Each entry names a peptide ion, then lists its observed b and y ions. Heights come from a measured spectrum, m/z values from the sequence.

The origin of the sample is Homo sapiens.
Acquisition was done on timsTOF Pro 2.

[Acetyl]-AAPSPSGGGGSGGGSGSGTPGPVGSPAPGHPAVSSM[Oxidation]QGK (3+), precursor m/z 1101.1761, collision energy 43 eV
    [868.3795, 1.000] [b11]
    [690.3405, 0.806] [y14++]
    [937.4649, 0.764] [y20++]
    [369.1768, 0.616] [b4]
    [606.2955, 0.611] [y12++]
    [479.2282, 0.528] [y4]
    [920.4506, 0.523] [y9]
    [1318.1119, 0.519] [y31++]
    [282.1448, 0.509] [b3]
    [1467.1758, 0.444] [y35++]
    [724.3260, 0.417] [b9]
    [1217.5745, 0.380] [y28++]
    [553.2617, 0.370] [b6]
    [1594.7367, 0.319] [y38++]
    [653.2923, 0.287] [y6]
    [610.2831, 0.167] [b7]

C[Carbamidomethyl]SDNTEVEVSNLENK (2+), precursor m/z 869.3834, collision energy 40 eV
    [704.3574, 1.000] [y6]
    [1160.5793, 0.924] [y10]
    [390.1983, 0.906] [y3]
    [578.1875, 0.872] [b5]
    [932.4683, 0.696] [y8]
    [617.3253, 0.603] [y5]
    [935.3411, 0.597] [b8]
    [806.2985, 0.573] [b7]
    [261.1557, 0.526] [y2]
    [1031.5367, 0.427] [y9]
    [707.2301, 0.368] [b6]
    [477.1398, 0.345] [b4]
    [803.4258, 0.275] [y7]
    [1034.4095, 0.275] [b9]
    [1348.5685, 0.240] [b12]

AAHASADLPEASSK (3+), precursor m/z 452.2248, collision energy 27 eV
    [417.7089, 1.000] [b9++]
    [309.6583, 0.829] [y6++]
    [392.2140, 0.786] [y4]
    [280.1404, 0.748] [b3]
    [624.2736, 0.633] [b7]
    [509.2467, 0.567] [b6]
    [618.3093, 0.543] [y6]
    [521.2566, 0.443] [y5]
    [737.3577, 0.409] [b8]
    [963.4531, 0.352] [b10]
    [351.1775, 0.314] [b4]
    [731.3934, 0.052] [y7]

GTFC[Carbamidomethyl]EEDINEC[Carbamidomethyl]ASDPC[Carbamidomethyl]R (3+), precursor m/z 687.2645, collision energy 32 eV
    [634.2614, 1.000] [y5]
    [432.2024, 0.696] [y3]
    [705.2985, 0.511] [y6]
    [994.3717, 0.475] [y8]
    [554.7109, 0.397] [y9++]
    [335.1496, 0.356] [y2]
    [668.7665, 0.352] [y11++]
    [952.3717, 0.329] [b8]
    [466.1755, 0.313] [b4]
    [797.8090, 0.301] [y13++]
    [839.2876, 0.299] [b7]
    [877.8243, 0.274] [y14++]
    [611.2530, 0.272] [y10++]
    [724.2607, 0.265] [b6]
    [547.2293, 0.237] [y4]
    [1066.4146, 0.237] [b9]
    [595.2181, 0.235] [b5]
    [865.3291, 0.194] [y7]
    [951.3586, 0.173] [y15++]
    [433.1682, 0.167] [y7++]
    [1336.5256, 0.164] [y11]
    [1195.4572, 0.148] [b10]

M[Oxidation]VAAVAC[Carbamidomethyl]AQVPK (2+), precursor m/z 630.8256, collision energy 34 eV
    [318.1482, 1.000] [b3]
    [773.3975, 0.913] [y7]
    [1014.5401, 0.708] [y10]
    [244.1656, 0.692] [y2]
    [389.1853, 0.548] [b4]
    [943.5030, 0.519] [y9]
    [343.2340, 0.328] [y3]
    [471.2926, 0.292] [y4]
    [702.3604, 0.274] [y6]
    [488.2537, 0.270] [b5]
    [918.4172, 0.270] [b9]
    [559.2908, 0.256] [b6]
    [247.1111, 0.249] [b2]
    [1113.6085, 0.247] [y11]
    [872.4659, 0.218] [y8]
    [719.3215, 0.196] [b7]
    [1017.4856, 0.191] [b10]
    [542.3297, 0.180] [y5]
    [790.3586, 0.063] [b8]

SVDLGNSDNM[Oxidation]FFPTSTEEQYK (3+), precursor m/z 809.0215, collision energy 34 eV
    [541.7537, 1.000] [y9++]
    [1082.5000, 0.742] [y9]
    [1343.5573, 0.567] [b12]
    [1196.4888, 0.427] [b11]
    [884.3996, 0.410] [y7]